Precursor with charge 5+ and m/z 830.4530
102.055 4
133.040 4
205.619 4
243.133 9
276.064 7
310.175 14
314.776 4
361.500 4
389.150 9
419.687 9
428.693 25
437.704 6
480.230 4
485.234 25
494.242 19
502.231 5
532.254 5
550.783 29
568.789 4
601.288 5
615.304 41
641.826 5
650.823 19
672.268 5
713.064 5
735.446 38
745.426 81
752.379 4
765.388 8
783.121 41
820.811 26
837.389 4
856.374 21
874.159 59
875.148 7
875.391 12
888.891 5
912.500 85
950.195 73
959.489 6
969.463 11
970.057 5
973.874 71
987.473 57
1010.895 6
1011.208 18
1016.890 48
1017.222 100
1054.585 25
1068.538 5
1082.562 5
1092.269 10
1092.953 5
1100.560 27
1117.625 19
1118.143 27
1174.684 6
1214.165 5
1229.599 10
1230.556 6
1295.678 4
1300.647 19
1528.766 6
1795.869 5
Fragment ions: 310.175 y2, 735.446 y12++, 970.057 y16++, 745.426 y19+++, 783.121 y20+++, 820.811 y21+++, 874.159 y22+++, 912.500 y23+++, 950.195 y24+++, 973.874 y25+++, 1016.890 y26+++, 1054.585 y27+++, 1092.269 y28+++, 987.473 b10, 494.242 b10++, 1100.560 b11, 550.783 b11++, 1229.599 b12, 615.304 b12++, 1300.647 b13, 650.823 b13++, 856.374 b9-H2O, 428.693 b9-H2O++, 969.463 b10-H2O, 485.234 b10-H2O++, 243.133 internal LE, 276.064 internal DC(cam), 389.150 internal LDC(cam), 502.231 internal LDC(cam)I, 102.055 immonium E, 1017.222 y26+++ M+1
Peptide call: (ac)-KDGNASGTTLLEALDC(cam)ILPPTRPTDKPLRLPLQDVYK (0.90)
Modifications: acetylation on the N-terminus and carbamidomethylation on C16
Calculated mass: 4147.1987 Da
Precursor mass error: +7.2 ppm
Precursor neutral mass: 4147.229 Da
Residues whose order the peaks leave open: K1-T9, P19-T21, R22-D25, K26-V35, Y36-K37

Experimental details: Sample origin: Homo sapiens. Enzyme: trypsin. Peptide fragmentation: HCD.